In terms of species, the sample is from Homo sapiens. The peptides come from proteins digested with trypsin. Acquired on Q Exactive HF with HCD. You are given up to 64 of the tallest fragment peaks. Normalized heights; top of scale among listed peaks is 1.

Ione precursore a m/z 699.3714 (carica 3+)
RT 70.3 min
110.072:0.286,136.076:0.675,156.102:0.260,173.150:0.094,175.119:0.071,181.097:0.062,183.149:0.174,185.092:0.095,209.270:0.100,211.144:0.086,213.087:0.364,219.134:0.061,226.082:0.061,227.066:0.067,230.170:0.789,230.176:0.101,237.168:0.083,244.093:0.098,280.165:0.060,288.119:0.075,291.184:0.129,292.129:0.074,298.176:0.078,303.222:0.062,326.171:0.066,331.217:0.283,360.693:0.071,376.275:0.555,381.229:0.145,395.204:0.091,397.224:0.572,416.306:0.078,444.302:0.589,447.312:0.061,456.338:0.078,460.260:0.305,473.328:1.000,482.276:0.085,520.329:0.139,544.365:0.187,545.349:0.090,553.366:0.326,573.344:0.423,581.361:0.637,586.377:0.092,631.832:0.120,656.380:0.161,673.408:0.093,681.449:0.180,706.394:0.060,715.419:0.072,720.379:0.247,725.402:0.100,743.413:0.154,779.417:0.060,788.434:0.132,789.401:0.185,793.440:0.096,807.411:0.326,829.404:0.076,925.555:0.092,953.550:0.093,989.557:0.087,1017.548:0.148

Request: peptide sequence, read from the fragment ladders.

The neutral mass calculated from the precursor m/z 699.3714 and charge 3+ is 2095.092 Da.

Stepping through the y ions from the C-terminus, beginning from water plus a proton (19.018):
y1 376.275: +357.257 = K(+229.16)
y2 473.328: +97.053 = P
y3 544.365: +71.037 = A
y4 673.408: +129.043 = E
y5 788.434: +115.026 = D
Last y ion to MH+: 1307.67 = a gap, not read here

Stepping through the b ions from the N-terminus, beginning from a proton (1.007):
b1 331.217: +330.210 = T with the terminal +229.16
b2 460.260: +129.043 = E
b3 573.344: +113.084 = L/I
b4 720.379: +147.035 = M(+15.99)
b5 807.411: +87.032 = S
b7 1017.548: +210.137 = a gap that fits L/I + P (order open)

Across the two ladders, b 1017.548 to the complement of y 788.434: 291.12 = a gap that fits Q + Y (order open)

These singly charged ions give only part of the sequence: (+229.16)-TELM(+15.99)S[gap 210.137][gap 291.12]DEAPK(+229.16). Any L could be I.

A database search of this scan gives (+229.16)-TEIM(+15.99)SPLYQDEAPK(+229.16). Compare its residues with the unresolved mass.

Gap 210.137 -> PL (210.137)
Gap 291.12 -> YQ (291.122)
Calculated mass 2095.091 Da; observed 2095.092 Da.

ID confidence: 99%
Ions assigned:
473.328 → y2
230.170 → whole tag
136.076 → imm Y
376.275 → y1
573.344 → b3
807.411 → b5
460.260 → b2
331.217 → b1
720.379 → b4
544.365 → y3
789.401 → b5-H2O
183.149 → int(PL-CO)
656.380 → y4-NH3
743.413 → b5-CH4SO
1017.548 → b7
788.434 → y5
244.093 → int(QD)
185.092 → int(SP)
953.550 → b7-CH4SO
673.408 → y4
545.349 → a3
989.557 → a7
211.144 → int(PL)
237.168 → y2(2+)
298.176 → int(SPL)
292.129 → int(YQ)
303.222 → a1
779.417 → a5
280.165 → int(SPL-H2O)